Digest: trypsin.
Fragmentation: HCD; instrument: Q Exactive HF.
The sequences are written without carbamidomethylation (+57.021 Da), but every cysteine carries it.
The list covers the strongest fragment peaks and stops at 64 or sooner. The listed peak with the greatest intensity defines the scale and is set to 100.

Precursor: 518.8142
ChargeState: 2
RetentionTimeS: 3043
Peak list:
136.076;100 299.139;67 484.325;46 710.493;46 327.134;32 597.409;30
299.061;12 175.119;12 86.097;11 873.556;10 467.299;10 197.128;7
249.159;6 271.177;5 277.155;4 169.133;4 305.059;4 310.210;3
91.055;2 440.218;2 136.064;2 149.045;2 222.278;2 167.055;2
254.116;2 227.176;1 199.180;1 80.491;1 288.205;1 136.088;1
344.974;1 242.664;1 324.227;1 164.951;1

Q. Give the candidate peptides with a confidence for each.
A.
- YYILPVIR [99%]

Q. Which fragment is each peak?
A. immonium Y at 136.076, a2 at 299.139, y4 at 484.325, y6 at 710.493, b2 at 327.134, y5 at 597.409, y1 at 175.119, immonium L/I at 86.097, y7 at 873.556, y4-NH3 at 467.299, PV internal at 197.128, YI-CO internal at 249.159, y2-NH3 at 271.177, YI internal at 277.155, PV-CO internal at 169.133, LPV internal at 310.210, b3 at 440.218, IL internal at 227.176, IL-CO internal at 199.180, y2 at 288.205, y4++ at 242.664, ILP internal at 324.227

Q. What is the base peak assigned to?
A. mz=136.076; ion=immonium Y; description=the immonium ion of tyrosine

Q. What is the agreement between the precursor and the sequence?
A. The expected m/z is 518.8131, making the error +2.1 ppm.

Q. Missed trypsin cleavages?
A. Zero.